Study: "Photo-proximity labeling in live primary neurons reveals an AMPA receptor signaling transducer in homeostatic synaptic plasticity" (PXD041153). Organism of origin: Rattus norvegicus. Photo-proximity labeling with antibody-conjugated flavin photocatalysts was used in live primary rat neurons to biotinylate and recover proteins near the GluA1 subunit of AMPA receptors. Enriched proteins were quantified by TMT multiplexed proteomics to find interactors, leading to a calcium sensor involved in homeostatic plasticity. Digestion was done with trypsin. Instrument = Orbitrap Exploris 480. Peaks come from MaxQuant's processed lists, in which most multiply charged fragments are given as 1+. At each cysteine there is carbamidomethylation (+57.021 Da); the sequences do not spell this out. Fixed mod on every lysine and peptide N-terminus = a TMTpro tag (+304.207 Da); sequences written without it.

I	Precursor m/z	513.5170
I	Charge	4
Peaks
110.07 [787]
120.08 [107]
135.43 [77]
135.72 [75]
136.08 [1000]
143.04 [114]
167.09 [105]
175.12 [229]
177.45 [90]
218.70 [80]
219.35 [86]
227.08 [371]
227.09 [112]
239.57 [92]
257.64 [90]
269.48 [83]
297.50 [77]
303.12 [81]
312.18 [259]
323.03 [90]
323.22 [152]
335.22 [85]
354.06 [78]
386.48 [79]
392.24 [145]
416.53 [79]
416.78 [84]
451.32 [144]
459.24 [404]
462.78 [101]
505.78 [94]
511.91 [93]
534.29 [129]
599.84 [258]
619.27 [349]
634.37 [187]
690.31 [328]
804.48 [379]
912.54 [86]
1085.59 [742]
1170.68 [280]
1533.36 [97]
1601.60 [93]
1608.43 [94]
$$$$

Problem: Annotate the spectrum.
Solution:
| m/z | ion |
|---|---|
| 175.12 | y1 |
| 312.18 | y2 |
| 459.24 | y3 |
| 619.27 | y4 |
| 690.31 | y5 |
| 416.53 | y10^3 |
| 392.24 | b1 |
| 634.37 | b3 |
| 804.48 | b5 |
| 1085.59 | b8 |
| 599.84 | b9^2 |
| 505.78 | b7-H2O^2 |
| 534.29 | b8-H2O^2 |
| 110.07 | imm H |
| 120.08 | imm F |
| 136.08 | imm Y |

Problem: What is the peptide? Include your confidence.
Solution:
  SLELGHSGLYACFHR (confidence 99%)